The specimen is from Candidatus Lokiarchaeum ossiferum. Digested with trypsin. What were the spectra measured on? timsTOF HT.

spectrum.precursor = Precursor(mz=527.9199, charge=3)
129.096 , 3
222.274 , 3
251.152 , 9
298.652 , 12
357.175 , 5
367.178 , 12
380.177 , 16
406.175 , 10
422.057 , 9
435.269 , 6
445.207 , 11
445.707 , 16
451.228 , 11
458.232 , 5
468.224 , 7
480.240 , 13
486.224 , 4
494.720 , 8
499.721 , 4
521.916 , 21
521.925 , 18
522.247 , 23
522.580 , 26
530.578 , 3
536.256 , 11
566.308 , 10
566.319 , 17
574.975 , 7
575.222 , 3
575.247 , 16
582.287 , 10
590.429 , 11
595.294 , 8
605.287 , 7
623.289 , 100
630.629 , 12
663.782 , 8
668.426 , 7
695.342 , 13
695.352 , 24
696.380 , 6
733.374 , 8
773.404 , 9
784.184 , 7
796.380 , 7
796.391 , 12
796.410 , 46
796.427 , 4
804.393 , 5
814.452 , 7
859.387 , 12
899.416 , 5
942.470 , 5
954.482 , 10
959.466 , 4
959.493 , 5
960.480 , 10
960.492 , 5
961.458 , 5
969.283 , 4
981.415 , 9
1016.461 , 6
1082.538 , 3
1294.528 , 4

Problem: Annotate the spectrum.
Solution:
435.269  y(3)+
458.232  a(4)+
468.224  b(4)-H2O+
480.240  y(7)++
486.224  b(4)+
499.721  b(8)-H2O++
521.916  prec-H2O+++
522.247  prec-NH3+++
522.580  prec-NH3+++ isotope
566.308  y(4)+
595.294  a(5)+
605.287  b(5)-H2O+
623.289  b(5)+
695.352  y(5)+
796.410  y(6)+
959.466  y(7)+
1016.461  b(8)+
1294.528  b(10)+

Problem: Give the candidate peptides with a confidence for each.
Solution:
* ERAEHYTEMFIR, 99%

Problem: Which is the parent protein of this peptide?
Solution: Carnitine operon protein CaiE (NEF87_002814, A0ABY6HVQ0), residues 155 to 166.

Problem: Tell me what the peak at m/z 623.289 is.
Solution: m/z 623.289 is labelled b(5)+, which refers to the first 5 residues (ERAEH), charge 1+.